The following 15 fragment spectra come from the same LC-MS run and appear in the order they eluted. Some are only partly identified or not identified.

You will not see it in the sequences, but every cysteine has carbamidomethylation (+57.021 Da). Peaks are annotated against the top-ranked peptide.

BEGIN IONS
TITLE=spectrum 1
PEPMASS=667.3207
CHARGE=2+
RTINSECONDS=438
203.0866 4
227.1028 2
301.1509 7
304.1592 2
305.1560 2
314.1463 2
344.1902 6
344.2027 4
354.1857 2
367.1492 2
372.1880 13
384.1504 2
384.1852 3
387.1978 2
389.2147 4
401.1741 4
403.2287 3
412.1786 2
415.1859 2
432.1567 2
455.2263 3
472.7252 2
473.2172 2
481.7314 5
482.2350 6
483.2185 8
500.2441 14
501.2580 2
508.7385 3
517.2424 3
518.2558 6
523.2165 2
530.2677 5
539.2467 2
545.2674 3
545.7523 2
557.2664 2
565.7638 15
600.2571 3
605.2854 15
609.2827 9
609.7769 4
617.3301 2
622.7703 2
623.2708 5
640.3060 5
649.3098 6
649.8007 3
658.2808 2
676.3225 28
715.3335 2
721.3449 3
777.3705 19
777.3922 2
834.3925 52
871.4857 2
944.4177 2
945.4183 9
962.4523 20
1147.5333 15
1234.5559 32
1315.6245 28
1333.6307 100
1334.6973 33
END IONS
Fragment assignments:
  304.1592 y2 +ER
  403.2287 y3 +V
  518.2558 y4 +D
  605.2854 y5 +S
  676.3225 y6 +A
  777.3705 y7 +T
  834.3925 y8 +G
  962.4523 y9 +Q
  481.7314 y9(2+)
  517.2424 y10(2+) +A
  545.7523 y11(2+) +G
  1147.5333 y12 +G
  1234.5559 y13 +S
  301.1509 b4
  372.1880 b5 +A
  500.2441 b6 +Q
  557.2664 b7 +G
  945.4183 y9-NH3
  472.7252 y9-H2O(2+)
  473.2172 y9-NH3(2+)
  508.7385 y10-NH3(2+)
  565.7638 y12-NH3(2+)
  482.2350 b6-H2O
  483.2185 b6-NH3
  539.2467 b7-H2O
  640.3060 b8-H2O
  344.1902 a5
  1333.6307 p
  314.1463 int(GGAQ)
Candidate: VSGGAQGTASDVER, probability 99%
Bonds covered: 12 of 13; Specificity: one end was not made by the enzyme

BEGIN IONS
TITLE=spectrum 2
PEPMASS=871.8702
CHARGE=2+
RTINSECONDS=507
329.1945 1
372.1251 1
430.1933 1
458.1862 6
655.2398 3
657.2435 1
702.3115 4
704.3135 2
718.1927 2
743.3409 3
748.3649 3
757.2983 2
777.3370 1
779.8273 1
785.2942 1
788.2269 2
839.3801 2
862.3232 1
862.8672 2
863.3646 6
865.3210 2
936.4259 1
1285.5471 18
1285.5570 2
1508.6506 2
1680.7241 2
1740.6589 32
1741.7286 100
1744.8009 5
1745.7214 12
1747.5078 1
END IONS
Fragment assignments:
  748.3649 y7
  1508.6506 y14
  655.2398 b6
  862.8672 p-H2O(2+)
  863.3646 p-NH3(2+)
Candidate: YATGM[Oxidation]DPN[Deamidated]QPCGSVTK, probability 50%; alternatively YATGM[Oxidation]DPNQ[Deamidated]PCGSVTK, probability 10%

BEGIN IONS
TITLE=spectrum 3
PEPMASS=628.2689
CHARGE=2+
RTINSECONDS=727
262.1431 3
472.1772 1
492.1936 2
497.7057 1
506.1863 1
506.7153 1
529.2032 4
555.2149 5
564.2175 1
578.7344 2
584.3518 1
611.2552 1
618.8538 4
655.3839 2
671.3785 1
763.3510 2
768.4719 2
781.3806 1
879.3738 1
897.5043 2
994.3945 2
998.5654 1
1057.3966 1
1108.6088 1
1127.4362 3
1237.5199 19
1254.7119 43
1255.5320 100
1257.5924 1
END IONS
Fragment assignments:
  262.1431 y2 +DK
  492.1936 y4 +DD
  1057.3966 y9
  529.2032 y9(2+)
  578.7344 y10(2+) +V
  879.3738 b8
  994.3945 b9 +D
  1255.5320 p
Candidate: VVDAEIVDDDK plus a calcium ion in place of two protons (+37.947 Da), site not determined, probability 40%

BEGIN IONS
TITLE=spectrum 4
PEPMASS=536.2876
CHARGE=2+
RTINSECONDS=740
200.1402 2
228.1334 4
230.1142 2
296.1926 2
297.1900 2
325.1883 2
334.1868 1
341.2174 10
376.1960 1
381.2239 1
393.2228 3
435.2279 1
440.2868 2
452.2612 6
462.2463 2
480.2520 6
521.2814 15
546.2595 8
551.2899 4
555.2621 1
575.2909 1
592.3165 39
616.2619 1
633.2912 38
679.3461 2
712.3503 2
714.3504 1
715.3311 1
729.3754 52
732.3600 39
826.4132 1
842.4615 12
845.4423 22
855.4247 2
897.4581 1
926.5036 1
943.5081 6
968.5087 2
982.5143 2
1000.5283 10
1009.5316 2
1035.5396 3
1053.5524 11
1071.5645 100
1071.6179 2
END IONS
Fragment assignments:
  393.2228 y3 +FAR
  521.2814 y4 +Q
  592.3165 y5 +A
  729.3754 y6 +H
  842.4615 y7 +L
  943.5081 y8 +T
  1000.5283 y9 +G
  230.1142 b3 +AGT
  480.2520 b5 +LH
  551.2899 b6 +A
  679.3461 b7 +Q
  826.4132 b8 +F
  897.4581 b9 +A
  376.1960 y3-NH3
  575.2909 y5-NH3
  712.3503 y6-NH3
  982.5143 y9-H2O
  325.1883 b4-H2O
  462.2463 b5-H2O
  452.2612 a5
  1071.5645 p
Candidate: AGTLHAQFAR, probability 99%
Bonds covered: 9 of 9; Specificity: one end was not made by the enzyme

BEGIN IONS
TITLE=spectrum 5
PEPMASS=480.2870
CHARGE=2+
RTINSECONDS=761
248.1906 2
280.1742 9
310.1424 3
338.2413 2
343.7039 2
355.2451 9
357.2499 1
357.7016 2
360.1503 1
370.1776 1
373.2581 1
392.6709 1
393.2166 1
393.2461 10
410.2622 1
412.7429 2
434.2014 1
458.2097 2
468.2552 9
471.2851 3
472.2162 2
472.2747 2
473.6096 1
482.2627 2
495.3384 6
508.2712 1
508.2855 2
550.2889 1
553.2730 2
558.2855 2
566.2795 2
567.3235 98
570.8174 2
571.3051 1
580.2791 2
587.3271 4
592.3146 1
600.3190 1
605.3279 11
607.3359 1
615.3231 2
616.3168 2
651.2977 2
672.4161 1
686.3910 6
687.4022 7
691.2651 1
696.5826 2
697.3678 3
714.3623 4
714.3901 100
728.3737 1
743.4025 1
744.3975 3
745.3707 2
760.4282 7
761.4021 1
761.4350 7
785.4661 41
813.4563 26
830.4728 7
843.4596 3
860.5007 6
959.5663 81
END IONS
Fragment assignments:
  393.2461 y3 +FVK
  508.2712 y4 +D
  605.3279 y5 +P
  761.4350 y6 +R
  860.5007 y7 +V
  355.2451 b3 +VVR
  567.3235 b5 +PD
  714.3901 b6 +F
  357.7016 b6(2+)
  813.4563 b7 +V
  587.3271 y5-H2O
  744.3975 y6-NH3
  843.4596 y7-NH3
  550.2889 b5-NH3
  697.3678 b6-NH3
  785.4661 a7
  471.2851 p-H2O(2+)
  959.5663 p
  468.2552 int(VRPD)
Candidate: VVRPDFVK, probability 99%
Bonds covered: 7 of 7; Specificity: one end was not made by the enzyme

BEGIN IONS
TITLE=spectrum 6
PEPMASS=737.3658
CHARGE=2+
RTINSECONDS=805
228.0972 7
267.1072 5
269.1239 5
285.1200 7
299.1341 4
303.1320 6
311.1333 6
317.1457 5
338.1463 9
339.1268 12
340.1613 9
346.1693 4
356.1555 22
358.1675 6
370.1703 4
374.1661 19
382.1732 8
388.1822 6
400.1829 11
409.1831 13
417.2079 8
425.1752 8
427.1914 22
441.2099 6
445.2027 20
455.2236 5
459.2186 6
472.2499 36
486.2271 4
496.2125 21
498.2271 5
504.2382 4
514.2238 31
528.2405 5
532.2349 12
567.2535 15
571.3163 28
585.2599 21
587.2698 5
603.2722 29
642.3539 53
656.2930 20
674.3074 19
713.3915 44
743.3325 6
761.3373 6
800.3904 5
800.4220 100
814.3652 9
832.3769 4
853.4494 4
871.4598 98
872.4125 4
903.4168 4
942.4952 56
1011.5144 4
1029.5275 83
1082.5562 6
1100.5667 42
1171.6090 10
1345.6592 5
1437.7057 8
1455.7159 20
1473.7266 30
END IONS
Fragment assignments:
  472.2499 y4
  571.3163 y5 +V
  642.3539 y6 +A
  713.3915 y7 +A
  800.4220 y8 +S
  871.4598 y9 +A
  942.4952 y10 +A
  1029.5275 y11 +S
  1100.5667 y12 +A
  1171.6090 y13 +A
  1345.6592 y15 +SS
  303.1320 b4
  374.1661 b5 +A
  445.2027 b6 +A
  532.2349 b7 +S
  603.2722 b8 +A
  674.3074 b9 +A
  761.3373 b10 +S
  832.3769 b11 +A
  903.4168 b12 +A
  455.2236 y4-NH3
  853.4494 y9-H2O
  1011.5144 y11-H2O
  1082.5562 y12-H2O
  285.1200 b4-H2O
  356.1555 b5-H2O
  427.1914 b6-H2O
  514.2238 b7-H2O
  585.2599 b8-H2O
  656.2930 b9-H2O
  743.3325 b10-H2O
  814.3652 b11-H2O
  346.1693 a5
  417.2079 a6
  504.2382 a7
  1473.7266 p
  317.1457 int(ASSA)
Candidate: GASSAASAASAAVDT[Dehydrated]VR, probability 55%; alternatively GASSAASAASAAVD[Dehydrated]TVR, probability 30%
The peaks do not settle the modification site.

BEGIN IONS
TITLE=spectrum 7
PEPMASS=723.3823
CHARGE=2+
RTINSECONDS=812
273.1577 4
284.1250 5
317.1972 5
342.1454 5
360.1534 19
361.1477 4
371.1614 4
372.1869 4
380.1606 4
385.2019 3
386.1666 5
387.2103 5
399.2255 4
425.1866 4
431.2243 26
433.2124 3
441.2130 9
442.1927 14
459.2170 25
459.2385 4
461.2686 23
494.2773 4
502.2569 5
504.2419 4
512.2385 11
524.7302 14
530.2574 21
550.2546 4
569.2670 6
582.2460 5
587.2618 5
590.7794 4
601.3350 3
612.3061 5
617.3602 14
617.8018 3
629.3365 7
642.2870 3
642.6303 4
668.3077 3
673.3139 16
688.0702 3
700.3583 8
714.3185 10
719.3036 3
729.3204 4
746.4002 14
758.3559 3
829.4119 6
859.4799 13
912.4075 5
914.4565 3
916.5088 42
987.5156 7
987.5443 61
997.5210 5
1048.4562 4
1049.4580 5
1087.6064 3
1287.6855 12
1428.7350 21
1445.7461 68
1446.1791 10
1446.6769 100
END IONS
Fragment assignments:
  461.2686 y4
  617.3602 y6 +GV
  746.4002 y7 +E
  859.4799 y8 +L
  916.5088 y9 +G
  987.5443 y10 +A
  494.2773 y10(2+)
  1287.6855 y13 +SNV
  360.1534 b4
  459.2170 b5 +V
  530.2574 b6 +A
  700.3583 b8 +GL
  829.4119 b9 +E
  342.1454 b4-H2O
  441.2130 b5-H2O
  442.1927 b5-NH3
  512.2385 b6-H2O
  569.2670 b7-H2O
  431.2243 a5
  502.2569 a6
  1445.7461 p
  372.1869 int(SNVA)
  399.2255 int(LEGV)
Candidate: ASSNVAGLEGVSVQK, probability 99%
Bonds covered: 8 of 14; Specificity: one end was not made by the enzyme

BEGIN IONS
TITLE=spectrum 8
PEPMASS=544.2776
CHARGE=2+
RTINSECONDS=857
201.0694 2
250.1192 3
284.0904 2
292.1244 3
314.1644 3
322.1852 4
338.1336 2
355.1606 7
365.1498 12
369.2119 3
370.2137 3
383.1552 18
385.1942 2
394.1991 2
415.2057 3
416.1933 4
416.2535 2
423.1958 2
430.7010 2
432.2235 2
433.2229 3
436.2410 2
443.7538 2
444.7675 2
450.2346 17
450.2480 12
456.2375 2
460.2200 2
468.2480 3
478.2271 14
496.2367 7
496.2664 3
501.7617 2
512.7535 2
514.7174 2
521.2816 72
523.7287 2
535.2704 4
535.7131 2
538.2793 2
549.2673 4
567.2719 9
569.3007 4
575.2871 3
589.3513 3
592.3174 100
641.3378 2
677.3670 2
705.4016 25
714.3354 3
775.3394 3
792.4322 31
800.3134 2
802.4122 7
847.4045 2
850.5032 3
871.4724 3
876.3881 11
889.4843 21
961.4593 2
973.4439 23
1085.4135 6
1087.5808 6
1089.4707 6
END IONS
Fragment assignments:
  322.1852 y2 +FR
  450.2480 y3 +Q
  521.2816 y4 +A
  592.3174 y5 +A
  705.4016 y6 +L
  792.4322 y7 +S
  889.4843 y8 +P
  383.1552 b4
  496.2367 b5 +L
  567.2719 b6 +A
  433.2229 y3-NH3
  575.2871 y5-NH3
  871.4724 y8-H2O
  436.2410 y8-H2O(2+)
  478.2271 b5-H2O
  549.2673 b6-H2O
  355.1606 a4
  535.2704 p-H2O(2+)
  369.2119 int(PSLA)
Candidate: [Glu->pyro-Glu]-ESPSLAAQFR, probability 75%

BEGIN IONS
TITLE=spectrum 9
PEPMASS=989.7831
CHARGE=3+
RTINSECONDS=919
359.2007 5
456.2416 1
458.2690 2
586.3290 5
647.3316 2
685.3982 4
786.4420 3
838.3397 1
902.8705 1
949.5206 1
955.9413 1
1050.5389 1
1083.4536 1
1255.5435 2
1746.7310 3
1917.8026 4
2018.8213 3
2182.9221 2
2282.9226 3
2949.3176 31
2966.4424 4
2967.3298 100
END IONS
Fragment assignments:
  359.2007 y3 +PSR
  458.2690 y4 +V
  586.3290 y5 +Q
  685.3982 y6 +V
  786.4420 y7 +T
  949.5206 y8 +Y
  1050.5389 y9 +T
  955.9413 y19(2+)
  456.2416 b5
  838.3397 b17(2+)
  1746.7310 b18 +A
  1917.8026 b20 +GN
  2018.8213 b21 +T
  2282.9226 b23 +YT
  1255.5435 b25(2+) +VQ
  2967.3298 p
Candidate: GAVLDSDFHN[Deamidated]GSTGDSNAGNTYTVQVPSR, probability 75%

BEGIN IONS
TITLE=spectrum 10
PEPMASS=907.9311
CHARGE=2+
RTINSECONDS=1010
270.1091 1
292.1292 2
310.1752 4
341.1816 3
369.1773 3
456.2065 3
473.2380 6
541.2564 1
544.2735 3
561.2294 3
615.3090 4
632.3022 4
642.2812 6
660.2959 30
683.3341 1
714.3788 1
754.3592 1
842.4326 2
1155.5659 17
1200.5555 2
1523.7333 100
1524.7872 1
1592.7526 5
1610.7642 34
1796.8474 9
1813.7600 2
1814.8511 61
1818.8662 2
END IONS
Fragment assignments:
  310.1752 y2 +YK
  473.2380 y3 +Y
  544.2735 y4 +A
  615.3090 y5 +A
  714.3788 y6 +V
  842.4326 y7 +Q
  1155.5659 y10 +PTD
  1523.7333 y14
  1610.7642 y15 +S
  292.1292 b3 +GFS
  561.2294 b6 +PN[Deamidated]G
  660.2959 b7 +V
  1200.5555 b12
  456.2065 y3-NH3
  1592.7526 y15-H2O
  642.2812 b7-H2O
  632.3022 a7
  1814.8511 p
  270.1091 int(PN[Deamidated]G)
  369.1773 int(PN[Deamidated]GV)
  541.2564 int(PTDQV)
Candidate: GFSPN[Deamidated]GVPTDQVAAYYK, probability 95%
Bonds covered: 10 of 16

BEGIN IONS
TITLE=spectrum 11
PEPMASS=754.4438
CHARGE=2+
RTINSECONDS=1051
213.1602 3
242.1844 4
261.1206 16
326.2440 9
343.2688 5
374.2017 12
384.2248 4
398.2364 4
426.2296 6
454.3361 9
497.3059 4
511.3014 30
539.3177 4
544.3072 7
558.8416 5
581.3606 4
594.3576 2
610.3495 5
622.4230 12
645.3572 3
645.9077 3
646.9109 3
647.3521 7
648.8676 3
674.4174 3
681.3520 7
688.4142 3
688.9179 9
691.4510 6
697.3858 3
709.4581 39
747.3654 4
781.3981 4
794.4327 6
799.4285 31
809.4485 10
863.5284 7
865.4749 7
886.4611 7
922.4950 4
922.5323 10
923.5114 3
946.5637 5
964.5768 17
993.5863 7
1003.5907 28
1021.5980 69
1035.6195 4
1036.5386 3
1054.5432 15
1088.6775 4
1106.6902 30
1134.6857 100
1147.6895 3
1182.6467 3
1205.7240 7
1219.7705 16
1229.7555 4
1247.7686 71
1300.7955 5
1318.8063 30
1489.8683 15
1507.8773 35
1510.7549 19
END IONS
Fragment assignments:
  261.1206 y3 +AGN
  374.2017 y4 +I
  544.3072 y6 +GL
  645.3572 y7 +T
  799.4285 y9 +PG
  886.4611 y10 +S
  1054.5432 y12 +PA
  1182.6467 y13 +K
  213.1602 b2 +VL
  326.2440 b3 +L
  454.3361 b4 +K
  622.4230 b6 +PA
  709.4581 b7 +S
  863.5284 b9 +PG
  964.5768 b10 +T
  1021.5980 b11 +G
  511.3014 b11(2+)
  1134.6857 b12 +L
  1247.7686 b13 +I
  1318.8063 b14 +A
  688.4142 b15(2+) +G
  1036.5386 y12-H2O
  691.4510 b7-H2O
  946.5637 b10-H2O
  1003.5907 b11-H2O
  558.8416 b12-H2O(2+)
  1229.7555 b13-H2O
  1300.7955 b14-H2O
  1106.6902 a12
  1219.7705 a13
  1507.8773 p
  242.1844 int(LK)
  384.2248 int(KPAS)
  539.3177 int(PGTGLI)
Candidate: VLLKPASPGTGLIAGN, probability 99%
Bonds covered: 12 of 15; Specificity: one end was not made by the enzyme

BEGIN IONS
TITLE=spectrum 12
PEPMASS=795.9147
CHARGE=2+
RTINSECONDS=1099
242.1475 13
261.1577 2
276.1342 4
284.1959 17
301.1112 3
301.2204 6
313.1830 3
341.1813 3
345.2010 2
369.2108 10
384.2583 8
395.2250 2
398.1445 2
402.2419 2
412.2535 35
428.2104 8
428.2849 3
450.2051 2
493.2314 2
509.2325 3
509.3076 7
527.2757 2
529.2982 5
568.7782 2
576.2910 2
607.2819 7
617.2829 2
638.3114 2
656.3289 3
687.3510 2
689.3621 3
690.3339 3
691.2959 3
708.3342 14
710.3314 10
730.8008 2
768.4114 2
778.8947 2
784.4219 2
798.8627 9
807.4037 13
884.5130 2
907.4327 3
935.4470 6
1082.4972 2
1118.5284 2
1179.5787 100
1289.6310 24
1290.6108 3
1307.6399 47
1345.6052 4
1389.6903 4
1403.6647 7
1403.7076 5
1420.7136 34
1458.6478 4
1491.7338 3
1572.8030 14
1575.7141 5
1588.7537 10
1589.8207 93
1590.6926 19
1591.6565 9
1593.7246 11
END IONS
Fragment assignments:
  261.1577 y2 +NK
  607.2819 y5 +NTM
  708.3342 y6 +T
  807.4037 y7 +V
  935.4470 y8 +Q
  1179.5787 y10 +PF
  1307.6399 y11 +Q
  1420.7136 y12 +L
  284.1959 b3 +AVL
  412.2535 b4 +Q
  509.3076 b5 +P
  784.4219 b7 +FQ
  690.3339 y6-H2O
  691.2959 y6-NH3
  1289.6310 y11-H2O
  1290.6108 y11-NH3
  1403.7076 y12-NH3
  395.2250 b4-NH3
  384.2583 a4
  242.1475 int(LQ)
  276.1342 int(FQ)
Candidate: AVLQPFQVTNTMNK, probability 99%
Bonds covered: 9 of 13; Specificity: one end was not made by the enzyme

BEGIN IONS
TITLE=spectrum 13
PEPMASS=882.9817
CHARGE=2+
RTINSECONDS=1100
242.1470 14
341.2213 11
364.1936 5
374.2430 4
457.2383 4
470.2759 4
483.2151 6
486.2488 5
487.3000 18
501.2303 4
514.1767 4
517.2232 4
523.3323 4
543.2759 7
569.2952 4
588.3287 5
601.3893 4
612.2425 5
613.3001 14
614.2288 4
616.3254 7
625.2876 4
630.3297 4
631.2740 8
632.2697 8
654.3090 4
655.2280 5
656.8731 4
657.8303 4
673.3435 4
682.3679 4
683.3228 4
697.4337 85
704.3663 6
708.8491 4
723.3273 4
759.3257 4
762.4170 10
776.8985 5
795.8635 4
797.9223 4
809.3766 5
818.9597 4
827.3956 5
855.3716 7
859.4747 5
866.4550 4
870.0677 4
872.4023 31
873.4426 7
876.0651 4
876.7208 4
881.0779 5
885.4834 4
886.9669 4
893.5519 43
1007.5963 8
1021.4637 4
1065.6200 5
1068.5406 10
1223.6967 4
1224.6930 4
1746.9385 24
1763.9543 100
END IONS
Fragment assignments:
  487.3000 y4
  697.4337 y6 +PL
  893.5519 y8 +PV
  1007.5963 y9 +N
  762.4170 y15(2+)
  242.1470 b2 +IQ
  341.2213 b3 +V
  543.2759 b5 +SD
  872.4023 b9
  1068.5406 b11 +PV
  470.2759 y4-NH3
  704.3663 y14-NH3(2+)
  683.3228 b7-H2O
  855.3716 b9-NH3
Candidate: IQVSDASGNPVPLAQLR, probability 90%
Bonds covered: 7 of 16; Specificity: one end was not made by the enzyme

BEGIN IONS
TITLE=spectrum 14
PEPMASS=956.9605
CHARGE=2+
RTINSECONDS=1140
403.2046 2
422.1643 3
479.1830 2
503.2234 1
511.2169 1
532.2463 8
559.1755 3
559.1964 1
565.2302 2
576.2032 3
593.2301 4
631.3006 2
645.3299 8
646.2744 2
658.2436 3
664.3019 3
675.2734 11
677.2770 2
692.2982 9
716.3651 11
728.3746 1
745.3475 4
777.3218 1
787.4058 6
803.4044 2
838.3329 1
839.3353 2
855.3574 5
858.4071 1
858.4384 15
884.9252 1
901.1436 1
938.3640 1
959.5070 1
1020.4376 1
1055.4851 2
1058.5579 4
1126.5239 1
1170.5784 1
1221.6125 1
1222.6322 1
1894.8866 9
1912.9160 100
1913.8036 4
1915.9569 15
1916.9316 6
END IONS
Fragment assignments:
  403.2046 y3 +NNR
  532.2463 y4 +E
  645.3299 y5 +L
  716.3651 y6 +A
  787.4058 y7 +A
  858.4384 y8 +A
  1058.5579 y10 +TV
  1221.6125 y11 +Y
  803.4044 y15(2+)
  884.9252 y16(2+) +Y
  422.1643 b4
  479.1830 b5 +G
  593.2301 b6 +N
  692.2982 b7 +V
  855.3574 b8 +Y
  1055.4851 b10 +TV
  1126.5239 b11 +A
  576.2032 b6-NH3
  675.2734 b7-NH3
  838.3329 b8-NH3
  664.3019 a7
  1912.9160 p
Candidate: SGYNGNVYTVAAALENNR, probability 99%
Bonds covered: 13 of 17; Specificity: one end was not made by the enzyme

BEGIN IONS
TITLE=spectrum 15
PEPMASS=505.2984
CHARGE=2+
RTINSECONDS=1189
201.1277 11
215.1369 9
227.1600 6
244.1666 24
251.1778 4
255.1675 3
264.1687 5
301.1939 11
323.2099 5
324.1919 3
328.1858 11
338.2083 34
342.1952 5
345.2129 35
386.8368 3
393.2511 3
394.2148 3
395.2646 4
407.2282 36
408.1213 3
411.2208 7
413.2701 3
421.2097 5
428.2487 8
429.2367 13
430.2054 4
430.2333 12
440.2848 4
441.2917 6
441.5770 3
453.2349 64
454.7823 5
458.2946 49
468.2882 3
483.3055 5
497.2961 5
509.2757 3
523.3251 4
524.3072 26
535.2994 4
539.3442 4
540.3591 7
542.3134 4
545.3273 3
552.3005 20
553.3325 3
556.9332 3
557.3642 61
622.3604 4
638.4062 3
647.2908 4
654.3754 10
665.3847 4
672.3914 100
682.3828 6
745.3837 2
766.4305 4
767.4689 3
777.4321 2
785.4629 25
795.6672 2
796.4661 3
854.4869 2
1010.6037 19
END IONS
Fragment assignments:
  244.1666 y2 +PK
  345.2129 y3 +T
  458.2946 y4 +L
  557.3642 y5 +V
  672.3914 y6 +D
  785.4629 y7 +L
  338.2083 b3 +[Glu->pyro-Glu]-ELL
  453.2349 b4 +D
  552.3005 b5 +V
  665.3847 b6 +L
  766.4305 b7 +T
  328.1858 y3-NH3
  440.2848 y4-H2O
  654.3754 y6-H2O
  767.4689 y7-H2O
  524.3072 a5
  215.1369 int(LT)
  429.2367 int(DVLT)
Candidate: [Glu->pyro-Glu]-ELLDVLTPK, probability 75%

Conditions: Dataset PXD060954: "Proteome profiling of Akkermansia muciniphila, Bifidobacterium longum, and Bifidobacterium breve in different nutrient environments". Material from Akkermansia muciniphila ATCC BAA-835 was analysed. Digestion: trypsin. Spectra were acquired on timsTOF Pro.